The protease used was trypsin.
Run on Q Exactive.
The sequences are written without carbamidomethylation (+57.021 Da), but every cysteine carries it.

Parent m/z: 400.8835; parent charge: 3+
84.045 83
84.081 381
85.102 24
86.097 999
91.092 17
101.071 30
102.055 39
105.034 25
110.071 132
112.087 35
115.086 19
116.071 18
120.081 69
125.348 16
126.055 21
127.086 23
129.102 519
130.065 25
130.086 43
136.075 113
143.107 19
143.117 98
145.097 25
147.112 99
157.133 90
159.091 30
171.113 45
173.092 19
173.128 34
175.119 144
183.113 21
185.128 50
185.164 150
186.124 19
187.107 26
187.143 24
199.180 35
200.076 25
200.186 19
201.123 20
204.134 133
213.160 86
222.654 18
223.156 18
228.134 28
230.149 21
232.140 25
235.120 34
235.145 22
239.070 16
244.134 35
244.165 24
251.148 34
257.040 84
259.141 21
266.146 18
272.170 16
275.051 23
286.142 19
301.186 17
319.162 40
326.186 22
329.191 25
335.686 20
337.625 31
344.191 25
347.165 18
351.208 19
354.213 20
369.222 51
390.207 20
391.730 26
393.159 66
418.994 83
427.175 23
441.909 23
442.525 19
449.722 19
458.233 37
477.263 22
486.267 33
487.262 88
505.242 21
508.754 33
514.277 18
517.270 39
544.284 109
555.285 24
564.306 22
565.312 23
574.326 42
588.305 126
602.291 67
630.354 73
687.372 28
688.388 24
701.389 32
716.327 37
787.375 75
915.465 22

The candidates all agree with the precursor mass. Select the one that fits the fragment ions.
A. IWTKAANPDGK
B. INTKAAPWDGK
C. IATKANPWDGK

The peptide is IATKANPWDGK (C).

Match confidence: 0.99
Labelled peaks:
immonium K-NH3 84.081
immonium L/I 86.097
y1-H2O 129.102
y1-NH3 130.086
y1 147.112
a2 157.133
immonium W 159.091
b2 185.128
y2-H2O 186.124
y2-NH3 187.107
y2 204.134
int(ATK) 301.186
y3 319.162
y8-NH3++ 449.722
y8++ 458.233
y4 505.242
y9++ 508.754
y10++ 544.284
y5 602.291
y6 716.327
y7 787.375
y8 915.465